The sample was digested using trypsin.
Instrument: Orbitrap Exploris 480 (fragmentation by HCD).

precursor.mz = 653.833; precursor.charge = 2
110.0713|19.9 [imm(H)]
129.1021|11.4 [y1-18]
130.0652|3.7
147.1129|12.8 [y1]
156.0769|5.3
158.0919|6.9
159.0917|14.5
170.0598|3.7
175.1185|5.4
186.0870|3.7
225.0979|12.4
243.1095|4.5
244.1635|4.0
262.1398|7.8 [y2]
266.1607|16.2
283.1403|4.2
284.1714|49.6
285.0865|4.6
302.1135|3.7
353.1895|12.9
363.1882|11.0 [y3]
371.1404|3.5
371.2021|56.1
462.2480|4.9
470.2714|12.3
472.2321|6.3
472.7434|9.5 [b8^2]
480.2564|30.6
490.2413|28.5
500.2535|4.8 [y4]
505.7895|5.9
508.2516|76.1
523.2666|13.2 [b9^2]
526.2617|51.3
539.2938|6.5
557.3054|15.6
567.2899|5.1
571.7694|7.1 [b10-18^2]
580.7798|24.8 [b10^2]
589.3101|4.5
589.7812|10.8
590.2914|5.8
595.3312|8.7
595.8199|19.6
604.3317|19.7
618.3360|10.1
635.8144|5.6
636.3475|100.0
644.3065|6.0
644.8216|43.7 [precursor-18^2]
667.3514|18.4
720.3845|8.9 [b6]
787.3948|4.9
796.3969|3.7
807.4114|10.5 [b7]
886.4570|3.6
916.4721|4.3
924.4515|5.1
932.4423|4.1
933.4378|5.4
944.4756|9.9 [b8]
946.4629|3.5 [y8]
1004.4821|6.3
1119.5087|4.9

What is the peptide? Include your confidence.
{"RGFPVYSHTDK": "99%"}

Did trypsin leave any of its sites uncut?
Missed sites: 1, after R1.